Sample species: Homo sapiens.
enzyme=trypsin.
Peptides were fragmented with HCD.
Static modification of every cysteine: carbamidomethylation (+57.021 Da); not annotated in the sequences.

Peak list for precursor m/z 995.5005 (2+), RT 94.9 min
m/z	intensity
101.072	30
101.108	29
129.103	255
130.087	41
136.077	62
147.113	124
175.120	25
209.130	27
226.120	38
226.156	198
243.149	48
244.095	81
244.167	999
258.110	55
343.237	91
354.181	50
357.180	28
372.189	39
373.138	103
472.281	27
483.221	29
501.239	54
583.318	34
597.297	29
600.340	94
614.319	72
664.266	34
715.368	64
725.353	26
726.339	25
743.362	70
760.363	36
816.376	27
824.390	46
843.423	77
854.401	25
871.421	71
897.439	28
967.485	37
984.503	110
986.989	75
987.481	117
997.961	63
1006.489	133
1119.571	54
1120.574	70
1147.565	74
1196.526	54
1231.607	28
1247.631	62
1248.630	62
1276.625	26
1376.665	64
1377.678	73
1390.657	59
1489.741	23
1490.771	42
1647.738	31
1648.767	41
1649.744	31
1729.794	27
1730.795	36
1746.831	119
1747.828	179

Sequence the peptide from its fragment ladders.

Precursor at m/z 995.5005 and 2+, hence neutral mass 1988.986 Da.

Beginning at water plus a proton (19.018), read the y ions from the C-terminus:
y1 147.113: +128.095 = K
y2 244.167: +97.054 = P
y3 343.237: +99.070 = V
y4 472.281: +129.044 = E
y5 600.340: +128.059 = Q
y6 715.368: +115.028 = D
y7 843.423: +128.055 = Q
y8 1006.489: +163.066 = Y
y9 1119.571: +113.082 = L/I
y10 1247.631: +128.060 = Q
y11 1376.665: +129.034 = E
y12 1489.741: +113.076 = L/I
y14 1747.828: +258.087 = tentatively E + E
Subtracting the last y ion from MH+: 242.17 = a gap of unknown composition

b ladder as read from the N-terminus, with a proton (1.007) as the base:
b2 243.149: +242.142 = a gap consistent with E + L/I, or K + N
b3 372.189: +129.040 = E
b4 501.239: +129.050 = E
b5 614.319: +113.080 = L/I
b6 743.362: +129.043 = E
b7 871.421: +128.059 = Q
b8 984.503: +113.082 = L/I
b9 1147.565: +163.062 = Y
b11 1390.657: +243.092 = a gap consistent with D + Q, or E + N, or G + W
b13 1647.738: +257.081 = a gap consistent with C(+57.02) + P
Taking water and the last b ion from MH+ leaves 324.25 = a gap of unknown composition

What the steps support is {242.142}EELEQLYQDQEVPK; they leave the rest open. Mass does not tell L from I, so L stands for either.

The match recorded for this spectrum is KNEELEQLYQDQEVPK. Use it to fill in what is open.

242.142: KN, 242.138 by calculation
Whole peptide: calculated 1988.969 Da, measured 1988.986.

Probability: 99%
Fragment matches:
mz,ion
147.113,y1+
244.167,y2+
343.237,y3+
472.281,y4+
600.340,y5+
715.368,y6+
843.423,y7+
1006.489,y8+
1119.571,y9+
1247.631,y10+
1376.665,y11+
1489.741,y12+
1747.828,y14+
243.149,b2+
372.189,b3+
501.239,b4+
614.319,b5+
743.362,b6+
871.421,b7+
984.503,b8+
1147.565,b9+
1390.657,b11+
1647.738,b13+
824.390,b13++
1746.831,b14+
129.103,y1-H2O+
130.087,y1-NH3+
226.156,y2-H2O+
583.318,y5-NH3+
1730.795,y14-NH3+
226.120,b2-NH3+
354.181,b3-H2O+
483.221,b4-H2O+
597.297,b5-NH3+
725.353,b6-H2O+
726.339,b6-NH3+
854.401,b7-NH3+
967.485,b8-NH3+
1729.794,b14-NH3+
101.108,a1+
986.989,p-NH3++
244.095,int. NE
258.110,int. EQ
357.180,int. QEV
373.138,int. NEE
101.072,immonium Q
136.077,immonium Y
1120.574,y9+ isotope
1248.630,y10+ isotope
1377.678,y11+ isotope